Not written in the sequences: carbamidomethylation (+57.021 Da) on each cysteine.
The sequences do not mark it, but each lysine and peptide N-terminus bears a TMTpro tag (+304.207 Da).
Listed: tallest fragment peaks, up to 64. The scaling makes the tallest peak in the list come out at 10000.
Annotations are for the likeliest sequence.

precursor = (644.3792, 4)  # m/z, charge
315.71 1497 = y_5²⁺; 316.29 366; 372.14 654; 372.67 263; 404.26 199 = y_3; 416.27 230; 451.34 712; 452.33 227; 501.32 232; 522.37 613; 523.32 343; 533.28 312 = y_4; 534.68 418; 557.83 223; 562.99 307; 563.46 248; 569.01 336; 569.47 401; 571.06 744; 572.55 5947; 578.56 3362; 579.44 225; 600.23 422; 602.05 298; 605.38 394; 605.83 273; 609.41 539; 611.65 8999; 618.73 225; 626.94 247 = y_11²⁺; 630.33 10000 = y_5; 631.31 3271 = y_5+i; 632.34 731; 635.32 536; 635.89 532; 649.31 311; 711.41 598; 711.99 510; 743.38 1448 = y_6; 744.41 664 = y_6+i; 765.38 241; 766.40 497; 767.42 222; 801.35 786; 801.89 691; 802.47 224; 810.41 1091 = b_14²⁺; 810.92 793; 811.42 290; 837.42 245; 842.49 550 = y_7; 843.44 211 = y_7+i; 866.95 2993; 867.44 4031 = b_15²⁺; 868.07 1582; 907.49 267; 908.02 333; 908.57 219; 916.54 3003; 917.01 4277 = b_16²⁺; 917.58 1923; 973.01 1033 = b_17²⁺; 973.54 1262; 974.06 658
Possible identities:
1. GEIVGAGLLAHVPTIVLPEQTR (high)
Modified residues: only the fixed ones; Chemical formula: C110[13C]7H197N29[15N]2O33; Calculated monoisotopic mass: 2573.4866 Da; Error: +0.4 ppm; Protein: Aromatic ring-opening dioxygenase (KY5_2589c, A0A291Q7Y4); Organism: Streptomyces formicae; Precursor neutral mass: 2573.488 Da; Order not fixed by the main ion series: G1-H11, V12-T14, Q20-R22

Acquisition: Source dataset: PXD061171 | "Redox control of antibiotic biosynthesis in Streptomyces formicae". The sample was taken from Streptomyces formicae. The sample: material: whole-cell biomass; medium: SFM agar; time: 5 days growth. Proteins were cut into peptides with trypsin. The spectra come from Orbitrap Eclipse, and fragmentation was by CID. Fragment tolerance: 0.5 m/z.